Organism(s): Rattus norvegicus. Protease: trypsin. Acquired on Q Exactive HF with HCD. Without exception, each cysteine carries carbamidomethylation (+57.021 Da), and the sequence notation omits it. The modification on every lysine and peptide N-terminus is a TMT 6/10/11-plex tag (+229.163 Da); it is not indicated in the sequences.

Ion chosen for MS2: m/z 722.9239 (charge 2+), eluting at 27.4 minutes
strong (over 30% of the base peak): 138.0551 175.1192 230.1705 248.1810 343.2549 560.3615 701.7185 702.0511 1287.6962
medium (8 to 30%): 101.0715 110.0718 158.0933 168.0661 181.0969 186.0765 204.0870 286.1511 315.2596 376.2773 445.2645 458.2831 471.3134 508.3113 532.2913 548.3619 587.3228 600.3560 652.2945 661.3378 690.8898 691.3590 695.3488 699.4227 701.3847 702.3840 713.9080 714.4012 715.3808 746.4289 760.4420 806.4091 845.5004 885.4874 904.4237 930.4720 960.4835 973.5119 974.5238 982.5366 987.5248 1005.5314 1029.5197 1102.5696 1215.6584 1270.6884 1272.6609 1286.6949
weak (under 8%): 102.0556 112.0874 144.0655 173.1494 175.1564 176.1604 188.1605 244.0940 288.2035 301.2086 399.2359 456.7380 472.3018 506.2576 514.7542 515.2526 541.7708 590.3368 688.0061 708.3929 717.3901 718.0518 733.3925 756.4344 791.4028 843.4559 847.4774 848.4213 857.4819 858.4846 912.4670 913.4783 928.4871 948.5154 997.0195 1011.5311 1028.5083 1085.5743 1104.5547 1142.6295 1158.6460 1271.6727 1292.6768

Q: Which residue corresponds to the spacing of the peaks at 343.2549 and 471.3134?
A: With a residue mass of 128.0586, glutamine (Q) matches the gap of 128.0585.

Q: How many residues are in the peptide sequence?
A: The peptide has 9 residues.

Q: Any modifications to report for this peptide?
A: No modification to report.

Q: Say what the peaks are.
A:
m/z 101.0715: imm(Q)
m/z 102.0556: imm(E)
m/z 230.1705: whole tag
m/z 315.2596: a(1)
m/z 343.2549: b(1)
m/z 376.2773: y(1)
m/z 471.3134: b(2)
m/z 560.3615: y(3)
m/z 600.3560: b(3)
m/z 699.4227: b(4)
m/z 713.9080: parent-H2O^2+
m/z 714.4012: parent-NH3^2+
m/z 746.4289: y(5)
m/z 756.4344: b(5)
m/z 845.5004: y(6)
m/z 885.4874: b(6)
m/z 974.5238: y(7)
m/z 982.5366: b(7)
m/z 1085.5743: y(8)-NH3

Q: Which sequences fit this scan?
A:
1) IQEVGEPSK, near certain, 99%

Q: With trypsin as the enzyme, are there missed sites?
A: There are none.

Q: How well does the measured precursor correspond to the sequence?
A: Referenced to the computed m/z of 722.9242, the error is -0.4 ppm.

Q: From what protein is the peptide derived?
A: Translocation protein SEC62 (Sec62, Q7TP42), residues 218 to 226.